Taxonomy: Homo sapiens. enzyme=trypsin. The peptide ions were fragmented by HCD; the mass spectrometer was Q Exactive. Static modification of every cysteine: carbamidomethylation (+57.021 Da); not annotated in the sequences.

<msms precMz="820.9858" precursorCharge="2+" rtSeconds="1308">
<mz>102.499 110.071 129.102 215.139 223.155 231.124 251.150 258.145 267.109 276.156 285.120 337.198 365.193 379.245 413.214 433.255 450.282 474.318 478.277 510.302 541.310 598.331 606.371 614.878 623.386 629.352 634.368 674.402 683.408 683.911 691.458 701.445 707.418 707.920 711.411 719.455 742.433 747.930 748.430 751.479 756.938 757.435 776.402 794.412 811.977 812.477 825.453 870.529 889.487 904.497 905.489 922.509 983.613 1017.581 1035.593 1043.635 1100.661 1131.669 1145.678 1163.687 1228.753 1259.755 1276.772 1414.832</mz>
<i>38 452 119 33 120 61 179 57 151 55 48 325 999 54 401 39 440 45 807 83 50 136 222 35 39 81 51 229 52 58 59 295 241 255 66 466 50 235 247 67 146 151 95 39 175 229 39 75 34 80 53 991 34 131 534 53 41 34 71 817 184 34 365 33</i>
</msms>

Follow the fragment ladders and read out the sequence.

The precursor at m/z 820.9858 with charge 2+ has a neutral mass of 1639.957 Da.

For the y series, read from the C-terminus and start from water plus a proton (19.018):
y2 276.156: +257.138 = a gap that may be E + K, or R + T (this step gives no order)
y3 413.214: +137.058 = H
y4 541.310: +128.096 = K
y5 598.331: +57.021 = G
y6 711.411: +113.080 = L/I
y7 825.453: +114.042 = N
y8 922.509: +97.056 = P
y9 1035.593: +113.084 = L/I
y10 1163.687: +128.094 = K
y11 1276.772: +113.085 = L/I
Last y -> MH+ (whole peptide): 364.19 = residues not identified by this step

b ladder, starting at 1.007 for a proton, read from the N-terminus:
b? 365.193: +364.186 = residues not identified by this step
b? 478.277: +113.084 = L/I
b? 606.371: +128.094 = K
b? 719.455: +113.084 = L/I
b? 1043.635: +324.180 = residues not identified by this step
b? 1100.661: +57.026 = G
b? 1228.753: +128.092 = K
Last b ion to MH+ minus water: 394.20 = residues not identified by this step

Putting the steps together: [gap 364.186]LKLPNLGKH[gap 257.138]. This is not a full sequence. Read L as L or I.

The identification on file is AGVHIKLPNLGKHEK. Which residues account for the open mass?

The gap of 364.186 is AGVH, calculated 364.186.
The gap of 257.138 is EK, calculated 257.138.
Total: 1639.952 Da calculated, 1639.957 Da from the precursor.

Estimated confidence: almost certain, 99%
Annotation: b4 365.19, y8 922.51, y10 1163.69, b5 478.28, y9 1035.59, b7 719.46, imm H 110.07, a5 450.28, y3 413.21, y11 1276.77, a4 337.20, b7-H2O 701.45, y12 2+ isotope 707.92, b14 2+ isotope 748.43, y12 2+ 707.42, b14 2+ 747.93, b13-H2O 2+ 674.40, p-H2O 2+ isotope 812.48, b6 606.37, b12 1228.75, int HI 251.15, p-H2O 2+ 811.98, int HE 267.11, y5 598.33, y9-H2O 1017.58, int HI-CO 223.16, y1-H2O 129.10, int PNLGK 510.30, y8-H2O 904.50, y10-H2O 1145.68, y6 711.41, a7 691.46, b13 2+ isotope 683.91, y2-H2O 258.15, y2 276.16, int HIK 379.25, y8-NH3 905.49, b10 1043.64, b13 2+ 683.41, y4 541.31, b11 1100.66, y7 825.45, b12 2+ 614.88, y11-NH3 1259.76